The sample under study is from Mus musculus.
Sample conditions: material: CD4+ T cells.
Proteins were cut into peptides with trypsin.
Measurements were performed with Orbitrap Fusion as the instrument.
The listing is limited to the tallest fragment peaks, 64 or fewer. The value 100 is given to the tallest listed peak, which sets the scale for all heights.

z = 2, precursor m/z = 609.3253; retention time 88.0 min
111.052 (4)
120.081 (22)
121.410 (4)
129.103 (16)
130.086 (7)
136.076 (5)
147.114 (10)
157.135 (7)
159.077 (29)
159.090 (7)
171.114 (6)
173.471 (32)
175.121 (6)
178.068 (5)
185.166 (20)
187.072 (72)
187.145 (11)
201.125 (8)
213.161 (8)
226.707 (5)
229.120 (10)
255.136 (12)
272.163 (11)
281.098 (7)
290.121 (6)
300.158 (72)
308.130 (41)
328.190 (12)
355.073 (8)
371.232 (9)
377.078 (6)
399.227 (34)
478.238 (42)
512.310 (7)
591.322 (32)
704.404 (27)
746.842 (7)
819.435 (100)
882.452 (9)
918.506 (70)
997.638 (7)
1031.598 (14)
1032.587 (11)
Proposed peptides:
* DALVDIIGIC(cm)K, 99%
Elemental formula: C53H92N12O18S | Calculated monoisotopic mass: 1216.6373 Da | Intensity explained: 78% | Bond coverage: 8 of 10 | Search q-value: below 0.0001 | Species: Mus musculus
Annotation:
111.052 (4) ?
120.081 (22) ?
121.410 (4) ?
129.103 (16) y1-H2O
130.086 (7) y1-NH3
136.076 (5) ?
147.114 (10) y1
157.135 (7) ?
159.077 (29) a2
159.090 (7) ?
171.114 (6) int. IG
173.471 (32) ?
175.121 (6) ?
178.068 (5) ?
185.166 (20) int. LV-CO
187.072 (72) b2
187.145 (11) ?
201.125 (8) int. DI-CO
213.161 (8) int. LV
226.707 (5) ?
229.120 (10) int. DI
255.136 (12) ?
272.163 (11) a3
281.098 (7) ?
290.121 (6) y2-H2O
300.158 (72) b3
308.130 (41) y2
328.190 (12) int. LVD
355.073 (8) ?
371.232 (9) a4
377.078 (6) ?
399.227 (34) b4
478.238 (42) y4
512.310 (7) ?
591.322 (32) y5
704.404 (27) y6
746.842 (7) ?
819.435 (100) y7
882.452 (9) ?
918.506 (70) y8
997.638 (7) ?
1031.598 (14) y9
1032.587 (11) ?